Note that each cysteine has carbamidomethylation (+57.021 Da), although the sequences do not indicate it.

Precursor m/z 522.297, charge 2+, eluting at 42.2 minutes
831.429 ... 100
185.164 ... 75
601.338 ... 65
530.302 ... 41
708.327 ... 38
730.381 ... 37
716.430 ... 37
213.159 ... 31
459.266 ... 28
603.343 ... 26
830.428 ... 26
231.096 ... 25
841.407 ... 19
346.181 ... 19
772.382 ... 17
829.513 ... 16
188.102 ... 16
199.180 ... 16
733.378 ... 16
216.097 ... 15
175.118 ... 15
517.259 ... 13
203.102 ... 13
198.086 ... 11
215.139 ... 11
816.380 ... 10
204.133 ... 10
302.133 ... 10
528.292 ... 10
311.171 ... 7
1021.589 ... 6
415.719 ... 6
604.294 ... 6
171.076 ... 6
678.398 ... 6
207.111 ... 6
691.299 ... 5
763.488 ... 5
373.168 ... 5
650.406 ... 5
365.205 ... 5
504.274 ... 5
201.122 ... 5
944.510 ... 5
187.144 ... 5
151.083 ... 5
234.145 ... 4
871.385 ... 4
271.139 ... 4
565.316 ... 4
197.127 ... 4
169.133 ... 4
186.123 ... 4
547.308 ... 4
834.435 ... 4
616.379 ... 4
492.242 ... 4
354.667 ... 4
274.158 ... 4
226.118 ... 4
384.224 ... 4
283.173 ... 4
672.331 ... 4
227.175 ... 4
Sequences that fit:
1. VLTEAAINGR, probability 99%
Chemical formula: C44H78N14O15
Matched intensity: 52%
Bonds covered: 8 of 9
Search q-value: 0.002
Order taken from the database: N8-G9
Assigned peaks: y1 = 175.118, a2 = 185.164, internal LT-CO = 187.144, internal LT-H2O = 197.127, internal TE-CO = 203.102, b2 = 213.159, internal LT = 215.139, internal TE = 231.096, internal TEA = 302.133, y3 = 346.181, internal TEAA = 373.168, y4 = 459.266, y5 = 530.302, y6 = 601.338, y7 = 730.381, y8 = 831.429, y9 = 944.510

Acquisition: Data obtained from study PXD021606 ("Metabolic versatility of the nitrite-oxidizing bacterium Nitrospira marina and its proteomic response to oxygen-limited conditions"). This one is from Nitrospira marina Nb-295. Sample conditions: strain: Nb-295; material: cells. The digestion used trypsin. Spectrometer: Q Exactive.